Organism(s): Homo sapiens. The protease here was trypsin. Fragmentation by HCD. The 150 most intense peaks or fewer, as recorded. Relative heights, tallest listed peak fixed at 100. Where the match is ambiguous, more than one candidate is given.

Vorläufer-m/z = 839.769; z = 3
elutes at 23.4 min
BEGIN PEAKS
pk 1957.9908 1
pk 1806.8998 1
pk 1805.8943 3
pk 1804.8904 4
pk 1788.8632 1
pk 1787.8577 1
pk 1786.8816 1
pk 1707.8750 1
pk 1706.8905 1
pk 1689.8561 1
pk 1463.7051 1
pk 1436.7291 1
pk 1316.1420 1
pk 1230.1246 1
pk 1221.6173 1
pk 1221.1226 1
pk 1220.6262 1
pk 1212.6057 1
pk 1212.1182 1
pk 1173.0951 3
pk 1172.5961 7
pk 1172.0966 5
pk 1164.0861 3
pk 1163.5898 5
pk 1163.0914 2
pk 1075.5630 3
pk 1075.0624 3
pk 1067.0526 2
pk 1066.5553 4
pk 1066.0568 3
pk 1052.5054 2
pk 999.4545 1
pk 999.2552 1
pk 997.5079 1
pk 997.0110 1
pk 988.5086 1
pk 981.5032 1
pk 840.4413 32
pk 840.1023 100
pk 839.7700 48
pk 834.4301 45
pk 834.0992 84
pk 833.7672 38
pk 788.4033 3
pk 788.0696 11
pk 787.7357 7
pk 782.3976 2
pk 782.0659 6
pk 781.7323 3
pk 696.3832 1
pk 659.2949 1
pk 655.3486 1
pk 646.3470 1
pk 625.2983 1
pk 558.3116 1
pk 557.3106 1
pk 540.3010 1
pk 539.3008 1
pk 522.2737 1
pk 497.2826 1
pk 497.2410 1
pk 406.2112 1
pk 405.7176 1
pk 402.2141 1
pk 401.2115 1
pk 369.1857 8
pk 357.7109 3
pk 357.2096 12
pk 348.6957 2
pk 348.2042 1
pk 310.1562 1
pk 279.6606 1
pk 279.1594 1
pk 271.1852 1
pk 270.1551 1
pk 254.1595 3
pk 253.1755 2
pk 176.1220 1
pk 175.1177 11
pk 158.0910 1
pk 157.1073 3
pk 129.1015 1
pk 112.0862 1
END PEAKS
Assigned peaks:
175.1177  y1+ +R
401.2115  y3+ +PE
557.3106  y4+ +R
279.1594  y4++
357.2096  y5++ +R
1075.0624  y16++
787.7357  y18+++ +PD
254.1595  b2+ +RP
369.1857  b3+ +D
497.2410  b4+ +Q
625.2983  b5+ +Q
1052.5054  b9+
1463.7051  b11+ +GK(+226.08)
1689.8561  b13+ +II
1804.8904  b14+ +D
1172.0966  b18++
157.1073  y1-H2O+
158.0910  y1-NH3+
539.3008  y4-H2O+
270.1551  y4-H2O++
696.3832  y5-NH3+
348.2042  y5-H2O++
348.6957  y5-NH3++
405.7176  y6-H2O++
406.2112  y6-NH3++
1066.0568  y16-H2O++
1066.5553  y16-NH3++
1786.8816  b14-H2O+
1787.8577  b14-NH3+
1163.0914  b18-H2O++
1163.5898  b18-NH3++
833.7672  prec-H2O+++
834.0992  prec-NH3+++
839.7700  prec+++
112.0862  R-NH3 immonium
176.1220  y1+ iso1
279.6606  y4++ iso1
357.7109  y5++ iso1
402.2141  y3+ iso1
540.3010  y4-H2O+ iso1
558.3116  y4+ iso1
788.0696  y18+++ iso1
788.4033  y18+++ iso2
834.4301  prec-NH3+++ iso1
840.1023  prec+++ iso1
840.4413  prec+++ iso2
1067.0526  y16-NH3++ iso1
1075.5630  y16++ iso1
1164.0861  b18-NH3++ iso1
1172.5961  b18++ iso1
1173.0951  b18++ iso2
1788.8632  b14-NH3+ iso1
1805.8943  b14+ iso1
1806.8998  b14+ iso2
Hits:
1. RPDQQLQGEGK(+226.08)IIDRRPER | 0.35
Precursor neutral mass: 2516.285 Da